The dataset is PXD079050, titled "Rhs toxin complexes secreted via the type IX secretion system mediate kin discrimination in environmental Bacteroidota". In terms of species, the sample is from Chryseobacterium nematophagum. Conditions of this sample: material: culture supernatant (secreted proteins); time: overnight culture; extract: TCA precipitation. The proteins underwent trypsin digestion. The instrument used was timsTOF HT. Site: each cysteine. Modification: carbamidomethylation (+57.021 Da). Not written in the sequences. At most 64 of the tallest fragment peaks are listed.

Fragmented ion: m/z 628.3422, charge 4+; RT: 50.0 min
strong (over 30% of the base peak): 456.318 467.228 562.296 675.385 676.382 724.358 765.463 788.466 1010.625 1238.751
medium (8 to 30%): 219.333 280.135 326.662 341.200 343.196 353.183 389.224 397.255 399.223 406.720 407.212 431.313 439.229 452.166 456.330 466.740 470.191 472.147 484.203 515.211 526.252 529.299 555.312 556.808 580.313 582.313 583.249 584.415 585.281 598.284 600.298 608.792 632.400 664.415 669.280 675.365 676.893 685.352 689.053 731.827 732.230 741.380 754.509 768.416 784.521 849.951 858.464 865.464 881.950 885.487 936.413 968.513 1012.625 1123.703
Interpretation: VIADDNIASQMNDLPESLKPIVK (confidence 90%)
Elemental formula: C109H184N28O37S
Calculated monoisotopic mass: 2509.3098 Da
Precursor error: +11.9 ppm
Backbone bonds with an ion: 10 of 22
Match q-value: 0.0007
From protein: ATP synthase subunit alpha (atpA, A0A3M7L6V7)
Protein positions: 311-333
Organism: Chryseobacterium nematophagum
Neutral mass: 2509.340 Da
Residues the ladder does not order: V1-D4, D5-I7, S9-M11, P15-E16, S17-L18, P20-K23
Fragment assignments:
y4	456.318
y5	584.415
y7	784.521
y9	1010.625
y10	1123.703
y11	1238.751
y12(2+)	676.893
y15(2+)	849.951
y16(2+)	885.487
b4	399.223
b7	741.380
b7-NH3	724.358
int. PESLK	555.312